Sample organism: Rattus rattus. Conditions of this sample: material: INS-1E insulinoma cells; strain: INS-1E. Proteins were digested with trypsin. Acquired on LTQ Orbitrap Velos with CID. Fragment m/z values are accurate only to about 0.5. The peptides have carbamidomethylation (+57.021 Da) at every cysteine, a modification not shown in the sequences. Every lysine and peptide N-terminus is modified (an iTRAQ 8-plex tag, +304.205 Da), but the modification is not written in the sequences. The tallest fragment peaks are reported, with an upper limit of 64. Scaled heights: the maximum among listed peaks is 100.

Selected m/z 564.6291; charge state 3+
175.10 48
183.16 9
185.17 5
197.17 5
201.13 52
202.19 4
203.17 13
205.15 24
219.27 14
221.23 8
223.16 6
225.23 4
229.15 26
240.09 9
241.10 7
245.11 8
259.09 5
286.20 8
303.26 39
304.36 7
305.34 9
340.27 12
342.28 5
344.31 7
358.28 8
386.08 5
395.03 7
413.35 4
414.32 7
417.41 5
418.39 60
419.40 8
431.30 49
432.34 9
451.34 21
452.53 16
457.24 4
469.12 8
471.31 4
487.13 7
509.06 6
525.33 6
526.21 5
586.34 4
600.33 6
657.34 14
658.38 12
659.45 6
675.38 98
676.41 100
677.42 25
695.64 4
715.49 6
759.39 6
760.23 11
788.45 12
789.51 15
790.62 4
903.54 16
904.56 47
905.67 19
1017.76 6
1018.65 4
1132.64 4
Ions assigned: y1 +R at 175.10, y2 +Q at 303.26, y3 +Q at 431.30, y5 +DE at 675.38, y6 +L at 788.45, y7 +D at 903.54, y8²⁺ +L at 509.06, b1 +L at 418.39, b3 +EE at 676.41, b4 +L at 789.51, b5 +D at 904.56, b6 +L at 1017.76, b7 +D at 1132.64, b9²⁺ +EQ at 695.64, b10²⁺ +Q at 759.39, y2-NH3 at 286.20, y3-H2O at 413.35, y3-NH3 at 414.32, y5-H2O at 657.34, b1 isotope at 419.40, y3 isotope at 432.34, b3 isotope at 677.42, b4 isotope at 790.62, b5 isotope at 905.67, b6 isotope at 1018.65
Proposed sequence: LEELDLDEQQR
Reliability: confident
Mods: only the fixed ones
Calculated mass: 1690.8680 Da
Precursor error: -1.5 ppm
Intensity explained: 62%
Cleavages seen: 9 of 10
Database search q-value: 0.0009
Source protein: Dual specificity mitogen-activated protein kinase kinase 2 (Map2k2, P36506)
Observed mass: 1690.865 Da